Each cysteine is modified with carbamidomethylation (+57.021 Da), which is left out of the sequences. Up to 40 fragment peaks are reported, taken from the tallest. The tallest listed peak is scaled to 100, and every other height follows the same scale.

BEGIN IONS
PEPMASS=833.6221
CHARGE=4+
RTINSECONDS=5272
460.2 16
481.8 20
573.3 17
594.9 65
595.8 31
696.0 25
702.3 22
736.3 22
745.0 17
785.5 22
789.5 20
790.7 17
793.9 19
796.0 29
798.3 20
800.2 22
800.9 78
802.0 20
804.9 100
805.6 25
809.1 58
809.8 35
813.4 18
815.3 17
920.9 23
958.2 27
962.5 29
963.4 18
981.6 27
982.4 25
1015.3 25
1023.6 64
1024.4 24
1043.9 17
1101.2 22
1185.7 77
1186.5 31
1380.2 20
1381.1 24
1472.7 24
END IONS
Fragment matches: 460.2 (y4), 573.3 (y5), 702.3 (y6), 962.5 (y8), 481.8 (y8(2+)), 594.9 (y10(2+)), 1101.2 (y18(2+)), 745.0 (b13(2+)), 1185.7 (b20(2+)), 1380.2 (b23(2+)), 813.4 (y7-18), 696.0 (b13-98(2+)), 1023.6 (b18-98(2+)), 809.1 (prec-98(4+)), 963.4 (y8 iso1)
Best candidate: KLES[+79.9663]PPPSTNPFLEDETT[+79.9663]PEMEELALEK
Chance of being right: 50%
Other contenders: KLESPPPS[+79.9663]TNPFLEDETT[+79.9663]PEMEELALEK (10%); KLES[+79.9663]PPPS[+79.9663]TNPFLEDETTPEMEELALEK (10%); KLES[+79.9663]PPPSTNPFLEDET[+79.9663]TPEMEELALEK (10%)
These differ only in where the modification sits.
Observed mass: 3330.459 Da

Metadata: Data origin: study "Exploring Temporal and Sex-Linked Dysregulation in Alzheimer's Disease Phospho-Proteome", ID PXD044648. Sample: Mus musculus. The digest was prepared with trypsin. For these measurements the instrument was LTQ Orbitrap Elite and fragmentation was done by CID. MS2 resolution: low (0.5 m/z tolerance).